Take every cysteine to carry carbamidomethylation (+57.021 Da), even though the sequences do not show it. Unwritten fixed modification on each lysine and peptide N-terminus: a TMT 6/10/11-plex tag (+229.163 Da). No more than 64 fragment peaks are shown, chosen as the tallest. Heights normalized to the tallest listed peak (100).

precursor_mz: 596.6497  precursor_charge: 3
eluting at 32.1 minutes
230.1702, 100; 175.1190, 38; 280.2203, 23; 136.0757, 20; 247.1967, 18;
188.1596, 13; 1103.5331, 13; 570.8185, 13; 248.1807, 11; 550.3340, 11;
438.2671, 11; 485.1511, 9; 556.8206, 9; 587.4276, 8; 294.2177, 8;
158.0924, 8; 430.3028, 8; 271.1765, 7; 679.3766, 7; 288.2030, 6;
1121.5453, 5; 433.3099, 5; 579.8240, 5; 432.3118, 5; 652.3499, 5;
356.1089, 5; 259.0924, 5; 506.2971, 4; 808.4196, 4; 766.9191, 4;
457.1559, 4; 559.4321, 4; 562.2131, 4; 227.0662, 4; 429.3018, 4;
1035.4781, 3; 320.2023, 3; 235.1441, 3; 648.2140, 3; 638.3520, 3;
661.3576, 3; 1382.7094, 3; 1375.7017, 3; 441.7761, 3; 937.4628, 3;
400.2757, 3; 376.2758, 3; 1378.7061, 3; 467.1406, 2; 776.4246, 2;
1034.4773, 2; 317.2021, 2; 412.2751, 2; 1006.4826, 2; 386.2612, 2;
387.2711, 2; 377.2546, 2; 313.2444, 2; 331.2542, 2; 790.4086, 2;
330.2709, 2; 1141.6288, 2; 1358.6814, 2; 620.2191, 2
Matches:
  KPS(ph)EEEYVIR	0.99
Elemental formula: C71[13C]8H129N16[15N]2O26P
Monoisotopic mass: 1786.9272 Da
Error: +0.0 ppm
Backbone bonds with an ion: 8 of 9
Order not fixed by the main ion series: P2-S3
Fragment assignments:
| m/z | ion |
|---|---|
| 136.0757 | imm Y |
| 158.0924 | y1-NH3+ |
| 175.1190 | y1+ |
| 230.1702 | cleaved tag |
| 271.1765 | y2-NH3+ |
| 288.2030 | y2+ |
| 294.2177 | b1++ |
| 377.2546 | b3-H3PO4++ |
| 387.2711 | y3+ |
| 441.7761 | b4-H3PO4++ |
| 506.2971 | b5-H3PO4++ |
| 550.3340 | y4+ |
| 559.4321 | a1+ |
| 570.8185 | b6-H3PO4++ |
| 587.4276 | b1+ |
| 652.3499 | b7-H3PO4++ |
| 679.3766 | y5+ |
| 790.4086 | y6-H2O+ |
| 808.4196 | y6+ |
| 937.4628 | y7+ |
| 1006.4826 | y8-H3PO4+ |
| 1103.5331 | y9-H3PO4+ |

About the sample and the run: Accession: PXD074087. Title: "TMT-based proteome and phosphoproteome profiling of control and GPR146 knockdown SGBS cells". The biological source of the sample is Homo sapiens. Urea lysis, TCEP/chloroacetamide, Lys-C/trypsin digestion, HLB desalting; TiO2 phosphopeptide enrichment; TMT6plex labelling, pooling, high-pH RP fractionation; nLC1000 with 50 cm EasySpray C18, 70 min gradient, Orbitrap Fusion Lumos DDA positive mode, HCD. Recorded for this sample: strain: SGBS; material: preadipocyte cells; extract: TiO2-enriched phosphopeptides; multiplexed conditions: control and GPR146 knockdown, 3 replicates each. The enzyme used for digestion was trypsin. Data were collected with HCD fragmentation on Orbitrap Fusion Lumos.